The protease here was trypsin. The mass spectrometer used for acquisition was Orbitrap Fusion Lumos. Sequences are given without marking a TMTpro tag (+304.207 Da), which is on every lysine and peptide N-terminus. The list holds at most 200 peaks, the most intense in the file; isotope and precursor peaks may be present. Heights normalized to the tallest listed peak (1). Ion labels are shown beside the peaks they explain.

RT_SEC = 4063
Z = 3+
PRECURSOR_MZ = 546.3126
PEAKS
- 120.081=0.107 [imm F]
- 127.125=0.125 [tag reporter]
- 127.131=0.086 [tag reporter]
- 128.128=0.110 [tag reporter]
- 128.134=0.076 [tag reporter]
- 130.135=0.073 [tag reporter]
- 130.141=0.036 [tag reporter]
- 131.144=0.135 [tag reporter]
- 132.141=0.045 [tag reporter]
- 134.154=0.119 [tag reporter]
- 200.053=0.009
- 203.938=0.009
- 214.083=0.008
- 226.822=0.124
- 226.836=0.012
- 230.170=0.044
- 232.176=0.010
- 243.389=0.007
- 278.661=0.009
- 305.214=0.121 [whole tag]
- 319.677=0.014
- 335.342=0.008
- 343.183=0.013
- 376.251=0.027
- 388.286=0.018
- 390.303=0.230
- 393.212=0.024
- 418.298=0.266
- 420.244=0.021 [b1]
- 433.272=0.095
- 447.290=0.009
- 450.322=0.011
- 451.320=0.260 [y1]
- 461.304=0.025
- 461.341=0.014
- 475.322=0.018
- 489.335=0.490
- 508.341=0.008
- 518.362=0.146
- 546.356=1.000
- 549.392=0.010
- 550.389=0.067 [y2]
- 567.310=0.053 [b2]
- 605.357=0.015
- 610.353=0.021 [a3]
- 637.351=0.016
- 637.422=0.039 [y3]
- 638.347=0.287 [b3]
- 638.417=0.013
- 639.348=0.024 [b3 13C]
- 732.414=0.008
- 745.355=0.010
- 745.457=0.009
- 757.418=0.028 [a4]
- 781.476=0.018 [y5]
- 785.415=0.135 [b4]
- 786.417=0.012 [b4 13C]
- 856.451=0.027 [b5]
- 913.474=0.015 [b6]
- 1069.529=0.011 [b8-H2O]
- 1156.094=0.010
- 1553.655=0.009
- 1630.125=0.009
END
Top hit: DFAFAGSSVK, probability 99%
Chemical formula: C63[13C]14H119N13[15N]4O21 | Calculated monoisotopic mass: 1635.9118 Da | Error: +2.6 ppm | Matched intensity: 43% | Precursor neutral mass: 1635.916 Da | Stretches of unproven order: none